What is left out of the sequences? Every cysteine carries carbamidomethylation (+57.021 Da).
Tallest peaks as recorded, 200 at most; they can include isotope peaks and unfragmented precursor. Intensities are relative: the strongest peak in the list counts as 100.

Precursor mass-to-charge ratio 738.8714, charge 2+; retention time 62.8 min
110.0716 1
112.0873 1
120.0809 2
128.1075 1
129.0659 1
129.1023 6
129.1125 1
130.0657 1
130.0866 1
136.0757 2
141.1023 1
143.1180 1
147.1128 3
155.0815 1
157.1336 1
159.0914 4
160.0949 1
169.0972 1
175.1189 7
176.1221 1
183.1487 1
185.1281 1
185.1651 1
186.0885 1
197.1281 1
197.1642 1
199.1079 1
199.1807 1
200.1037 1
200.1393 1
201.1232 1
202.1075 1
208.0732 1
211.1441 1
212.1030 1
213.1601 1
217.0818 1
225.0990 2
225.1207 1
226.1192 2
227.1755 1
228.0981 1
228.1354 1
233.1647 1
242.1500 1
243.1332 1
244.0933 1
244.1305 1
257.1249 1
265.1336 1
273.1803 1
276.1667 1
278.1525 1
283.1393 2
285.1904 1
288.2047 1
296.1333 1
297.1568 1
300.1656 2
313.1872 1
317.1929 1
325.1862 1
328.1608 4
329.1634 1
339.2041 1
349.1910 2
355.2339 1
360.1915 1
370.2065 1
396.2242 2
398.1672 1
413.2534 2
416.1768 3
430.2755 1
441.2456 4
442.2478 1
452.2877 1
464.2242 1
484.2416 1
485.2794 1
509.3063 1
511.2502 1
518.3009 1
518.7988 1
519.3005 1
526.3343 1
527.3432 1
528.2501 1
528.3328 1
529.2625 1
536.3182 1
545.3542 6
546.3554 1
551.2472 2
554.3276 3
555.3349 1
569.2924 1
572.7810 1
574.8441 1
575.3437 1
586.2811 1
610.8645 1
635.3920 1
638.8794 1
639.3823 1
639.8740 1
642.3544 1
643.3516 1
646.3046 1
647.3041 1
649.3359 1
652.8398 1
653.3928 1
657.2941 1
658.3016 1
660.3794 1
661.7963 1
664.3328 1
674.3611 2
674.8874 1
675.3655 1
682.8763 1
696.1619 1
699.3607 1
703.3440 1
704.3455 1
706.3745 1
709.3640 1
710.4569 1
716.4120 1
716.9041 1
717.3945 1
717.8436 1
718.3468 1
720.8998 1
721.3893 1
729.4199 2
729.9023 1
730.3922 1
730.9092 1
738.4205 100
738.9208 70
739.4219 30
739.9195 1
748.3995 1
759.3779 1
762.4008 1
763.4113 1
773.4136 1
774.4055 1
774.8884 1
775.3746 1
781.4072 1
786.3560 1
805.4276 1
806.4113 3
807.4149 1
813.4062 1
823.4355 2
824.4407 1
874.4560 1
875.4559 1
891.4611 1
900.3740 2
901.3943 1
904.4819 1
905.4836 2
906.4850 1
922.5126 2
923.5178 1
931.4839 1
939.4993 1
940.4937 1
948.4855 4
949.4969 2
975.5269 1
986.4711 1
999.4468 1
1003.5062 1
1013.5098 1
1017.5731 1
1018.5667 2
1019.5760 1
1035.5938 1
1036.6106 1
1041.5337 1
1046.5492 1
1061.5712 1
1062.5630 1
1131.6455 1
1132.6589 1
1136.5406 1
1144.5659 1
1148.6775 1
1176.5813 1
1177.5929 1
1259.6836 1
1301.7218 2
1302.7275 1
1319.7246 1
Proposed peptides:
  GDKDIGNIISDAMK [firm]
PTMs: none
Molecular formula: C61H105N17O23S
Matched intensity: 9%
Peaks accounted for: 147.1128 = y1, 278.1525 = y2, 349.1910 = y3, 464.2242 = y4, 551.2472 = y5, 664.3328 = y6, 891.4611 = y8, 948.4855 = y9, 1061.5712 = y10, 1176.5813 = y11, 652.8398 = y12(2+), 416.1768 = b4, 529.2625 = b5, 586.2811 = b6, 813.4062 = b8, 1013.5098 = b10, 129.1023 = y1-H2O, 130.0866 = y1-NH3, 283.1393 = b3-H2O, 398.1672 = b4-H2O, 511.2502 = b5-H2O, 949.4969 = y9 13C, 1177.5929 = y11 13C

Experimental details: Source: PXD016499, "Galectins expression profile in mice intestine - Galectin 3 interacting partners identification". Organism of origin: Mus musculus. Cleavage enzyme: trypsin. Fragmentation technique: HCD.